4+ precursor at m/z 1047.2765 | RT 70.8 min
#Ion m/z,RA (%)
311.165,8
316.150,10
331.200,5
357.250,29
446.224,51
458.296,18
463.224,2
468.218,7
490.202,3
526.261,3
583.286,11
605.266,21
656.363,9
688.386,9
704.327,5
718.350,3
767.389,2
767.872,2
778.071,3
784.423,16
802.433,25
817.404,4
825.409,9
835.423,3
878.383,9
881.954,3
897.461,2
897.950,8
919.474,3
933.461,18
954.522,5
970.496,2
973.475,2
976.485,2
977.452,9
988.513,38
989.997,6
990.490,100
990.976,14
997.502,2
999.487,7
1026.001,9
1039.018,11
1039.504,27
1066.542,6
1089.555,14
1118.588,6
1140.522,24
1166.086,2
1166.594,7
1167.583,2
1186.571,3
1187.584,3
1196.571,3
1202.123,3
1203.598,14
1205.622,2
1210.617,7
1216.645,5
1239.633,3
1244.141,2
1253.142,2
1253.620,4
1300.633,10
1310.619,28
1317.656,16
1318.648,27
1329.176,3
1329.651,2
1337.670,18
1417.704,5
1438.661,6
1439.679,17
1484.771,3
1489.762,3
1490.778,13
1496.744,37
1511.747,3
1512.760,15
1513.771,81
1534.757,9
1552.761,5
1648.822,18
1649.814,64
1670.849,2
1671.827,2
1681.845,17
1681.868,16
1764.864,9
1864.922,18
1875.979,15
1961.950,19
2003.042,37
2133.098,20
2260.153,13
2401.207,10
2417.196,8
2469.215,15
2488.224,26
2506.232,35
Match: SDLFSATLKEDRPLSTIQEQASSPAPVNNTWNTETPIK
Confidence: 0.90
Other possibilities: none
Calculated monoisotopic mass: 4185.0866 Da
Intensity explained: 37%
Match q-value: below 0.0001
Species: Sordaria macrospora
Precursor neutral mass: 4185.077 Da
Order not shown by the fragments: S1-L3, S5-L8, K9-Q18, P24-A25, P26-V27, T33-E34, P36-K38
Annotation:
  316.150 b3
  357.250 y3
  458.296 y4
  463.224 b4
  526.261 PVNNT internal
  688.386 y6
  704.327 b7-H2O
  784.423 y7-H2O
  802.433 y7
  817.404 b8-H2O
  835.423 b8
  919.474 y17-H2O²⁺
  970.496 y8-H2O
  988.513 y8
  1066.542 b19²⁺
  1089.555 y9
  1166.086 b21²⁺
  1166.594 b21²⁺+i
  1186.571 y10-NH3
  1187.584 y10-NH3+i
  1203.598 y10
  1244.141 b23-H2O²⁺
  1253.142 b23²⁺
  1300.633 y11-NH3
  1317.656 y11
  1496.744 y13-NH3
  1513.771 y13
  1681.845 y15
  1864.922 b34²⁺
  2003.042 b18
  2260.153 b20
  2401.207 b22-NH3
  2488.224 b23-NH3

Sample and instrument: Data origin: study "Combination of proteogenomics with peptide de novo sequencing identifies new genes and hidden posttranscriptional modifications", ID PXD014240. The origin of the sample is Sordaria macrospora. Recorded for this sample: strain: R19027 (wild type); genotype: wild type; genome: PRJNA391581; material: mycelium; time: 7 days; medium: BMM liquid medium; method: trypsin digestion, pH 8. Proteolysis: trypsin.